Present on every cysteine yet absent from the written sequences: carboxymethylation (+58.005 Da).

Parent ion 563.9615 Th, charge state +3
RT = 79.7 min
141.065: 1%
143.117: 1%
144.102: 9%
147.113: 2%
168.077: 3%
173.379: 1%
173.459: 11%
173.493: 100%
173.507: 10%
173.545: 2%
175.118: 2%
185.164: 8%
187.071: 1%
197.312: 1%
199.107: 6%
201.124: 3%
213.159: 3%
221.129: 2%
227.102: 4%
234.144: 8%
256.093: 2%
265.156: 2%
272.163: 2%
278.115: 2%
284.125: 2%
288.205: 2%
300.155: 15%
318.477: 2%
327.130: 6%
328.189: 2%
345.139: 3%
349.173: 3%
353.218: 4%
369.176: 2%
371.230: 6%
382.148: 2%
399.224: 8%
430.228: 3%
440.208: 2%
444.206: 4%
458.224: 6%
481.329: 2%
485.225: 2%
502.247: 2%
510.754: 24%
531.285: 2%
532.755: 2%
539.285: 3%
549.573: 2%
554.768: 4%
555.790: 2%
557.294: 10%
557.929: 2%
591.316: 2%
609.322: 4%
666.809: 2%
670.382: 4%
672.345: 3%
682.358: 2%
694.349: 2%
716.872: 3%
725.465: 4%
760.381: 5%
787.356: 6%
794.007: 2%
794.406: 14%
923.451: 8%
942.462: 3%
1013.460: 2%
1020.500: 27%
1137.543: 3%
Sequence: VLN(+0.98)ASAIPEGQFIDSK - 0.98
Chemical formula: C75H120N18O26 | Calculated monoisotopic mass: 1688.8621 Da | Error: +0.3 ppm | Explained intensity: 39% | Bond coverage: 11 of 15 | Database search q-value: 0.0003 | Measured neutral mass: 1688.863 Da | Stretches of unproven order: V1-L2, S5-A6, G10-Q11, F12-I13
Fragment annotation: 147.113 y1, 185.164 a2, 213.159 b2, 234.144 y2, 272.163 internal SAI, 284.125 internal PEG, 300.155 internal LN(+0.98)A, 328.189 b3, 345.139 internal N(+0.98)ASA, 349.173 y3, 371.230 a4, 399.224 b4, 502.247 y9-17^2, 510.754 y9^2, 539.285 b6-18, 557.294 b6, 591.316 y5-18, 609.322 y5, 670.382 b7, 794.406 y7, 923.451 y8, 1020.500 y9

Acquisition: Sample species: Sus scrofa. Experimental condition: material: vocal fold; treatment: decellularized. The digestion used trypsin. MS used: Orbitrap Fusion.